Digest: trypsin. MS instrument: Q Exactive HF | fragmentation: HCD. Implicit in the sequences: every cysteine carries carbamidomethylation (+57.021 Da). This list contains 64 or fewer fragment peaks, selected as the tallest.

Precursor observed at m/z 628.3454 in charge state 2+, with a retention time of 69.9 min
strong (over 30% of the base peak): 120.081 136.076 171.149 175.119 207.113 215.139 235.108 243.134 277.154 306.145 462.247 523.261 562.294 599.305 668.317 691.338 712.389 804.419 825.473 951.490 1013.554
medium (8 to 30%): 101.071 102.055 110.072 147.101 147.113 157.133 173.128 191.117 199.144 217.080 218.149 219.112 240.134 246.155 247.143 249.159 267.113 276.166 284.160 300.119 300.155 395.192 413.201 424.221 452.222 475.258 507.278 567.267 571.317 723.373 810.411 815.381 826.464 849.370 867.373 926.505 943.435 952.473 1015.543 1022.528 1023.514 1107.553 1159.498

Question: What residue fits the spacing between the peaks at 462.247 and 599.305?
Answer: The peaks are 137.058 apart, matching histidine (H) with residue mass 137.059.

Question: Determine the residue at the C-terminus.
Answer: Arginine, written R.

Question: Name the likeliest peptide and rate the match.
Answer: LESTIIHWTR - 0.99

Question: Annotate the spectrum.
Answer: {"y1": 175.119, "y2": 276.166, "y3": 462.247, "y4": 599.305, "y5": 712.389, "y6": 825.473, "y8": 1013.554, "y8^2": 507.278, "b2": 243.134, "b4-H2O": 413.201, "a2": 215.139, "imm E": 102.055, "imm H": 110.072}
Looks chimeric with: AYAFLESAGTAR (2+, m/z 628.82): b2 235.108, y2 246.155, b3 306.145, y6 562.294, y7 691.338, y8 804.419, y9 951.490, y10 1022.528